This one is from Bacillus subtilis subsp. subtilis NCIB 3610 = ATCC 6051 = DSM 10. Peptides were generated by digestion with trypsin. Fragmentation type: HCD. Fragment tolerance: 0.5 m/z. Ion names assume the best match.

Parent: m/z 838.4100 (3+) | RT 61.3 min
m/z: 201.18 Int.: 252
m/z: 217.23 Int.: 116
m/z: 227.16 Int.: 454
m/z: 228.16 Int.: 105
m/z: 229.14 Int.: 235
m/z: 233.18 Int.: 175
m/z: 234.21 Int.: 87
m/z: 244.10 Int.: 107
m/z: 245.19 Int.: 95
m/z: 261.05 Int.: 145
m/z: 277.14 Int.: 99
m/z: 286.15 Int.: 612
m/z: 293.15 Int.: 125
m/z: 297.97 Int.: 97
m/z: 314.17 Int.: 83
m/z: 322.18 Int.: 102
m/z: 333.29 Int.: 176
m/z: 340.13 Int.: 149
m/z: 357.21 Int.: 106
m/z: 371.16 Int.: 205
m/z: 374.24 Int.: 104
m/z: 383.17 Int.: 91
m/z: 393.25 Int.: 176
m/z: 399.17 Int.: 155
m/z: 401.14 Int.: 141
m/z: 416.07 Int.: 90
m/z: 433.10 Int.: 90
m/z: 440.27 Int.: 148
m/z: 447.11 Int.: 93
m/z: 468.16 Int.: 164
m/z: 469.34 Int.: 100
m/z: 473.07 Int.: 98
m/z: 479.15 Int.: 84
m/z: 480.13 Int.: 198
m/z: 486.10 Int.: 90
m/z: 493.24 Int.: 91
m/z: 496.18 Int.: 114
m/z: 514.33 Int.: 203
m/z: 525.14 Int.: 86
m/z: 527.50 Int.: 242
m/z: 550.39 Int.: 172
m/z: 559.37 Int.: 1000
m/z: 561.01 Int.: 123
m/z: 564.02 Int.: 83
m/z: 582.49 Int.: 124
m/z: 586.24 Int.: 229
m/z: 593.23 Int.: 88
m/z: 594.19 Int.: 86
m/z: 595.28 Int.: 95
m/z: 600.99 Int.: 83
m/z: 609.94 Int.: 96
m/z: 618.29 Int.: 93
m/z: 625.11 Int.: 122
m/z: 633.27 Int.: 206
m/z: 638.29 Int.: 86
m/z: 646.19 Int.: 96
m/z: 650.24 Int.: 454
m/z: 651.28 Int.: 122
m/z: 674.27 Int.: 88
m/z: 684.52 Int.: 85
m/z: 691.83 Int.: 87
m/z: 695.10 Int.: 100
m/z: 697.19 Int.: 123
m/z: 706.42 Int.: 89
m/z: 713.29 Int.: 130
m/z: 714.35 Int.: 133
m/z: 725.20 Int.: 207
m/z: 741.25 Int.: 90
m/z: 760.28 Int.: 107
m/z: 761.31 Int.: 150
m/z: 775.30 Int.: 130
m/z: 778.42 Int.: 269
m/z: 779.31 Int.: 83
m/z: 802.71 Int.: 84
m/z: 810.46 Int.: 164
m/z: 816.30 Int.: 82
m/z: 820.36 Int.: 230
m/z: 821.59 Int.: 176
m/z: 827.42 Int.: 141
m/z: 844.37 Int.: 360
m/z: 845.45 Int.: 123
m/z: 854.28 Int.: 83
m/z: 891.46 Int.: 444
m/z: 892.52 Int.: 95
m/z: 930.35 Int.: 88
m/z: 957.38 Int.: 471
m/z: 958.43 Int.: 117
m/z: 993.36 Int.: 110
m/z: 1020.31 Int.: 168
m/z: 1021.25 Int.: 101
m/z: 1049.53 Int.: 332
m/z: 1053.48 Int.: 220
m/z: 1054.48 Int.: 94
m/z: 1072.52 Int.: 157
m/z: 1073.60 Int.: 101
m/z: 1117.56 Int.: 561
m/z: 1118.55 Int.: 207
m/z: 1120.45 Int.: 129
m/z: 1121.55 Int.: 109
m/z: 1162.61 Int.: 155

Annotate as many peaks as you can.
333.29 y3 | 480.13 y4 | 593.23 y5 | 650.24 y6 | 778.42 y7 | 891.46 y8 | 1117.56 y10 | 559.37 y10++ | 713.29 b6 | 844.37 b7 | 957.38 b8 | 1120.45 b9 | 561.01 b9++ | 633.27 y6-NH3 or y11++ | 1020.31 y17++ or y9 | 651.28 y6 iso1 | 779.31 y7 iso1 | 845.45 b7 iso1 | 892.52 y8 iso1 | 958.43 b8 iso1 | 1118.55 y10 iso1 | 1121.55 b9 iso1

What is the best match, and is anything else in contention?
1. FDLVTHMIYEFPELQGIM[+15.9949]GEK (0.98)

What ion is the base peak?
m/z 559.37 is labelled y10++, which refers to the last 10 residues (PELQGIMGEK), charge 2+.

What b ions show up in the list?
b6, b7, b8 and b9.

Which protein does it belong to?
Glycine--tRNA ligase beta subunit (glyS, P54381), residues 395 to 415.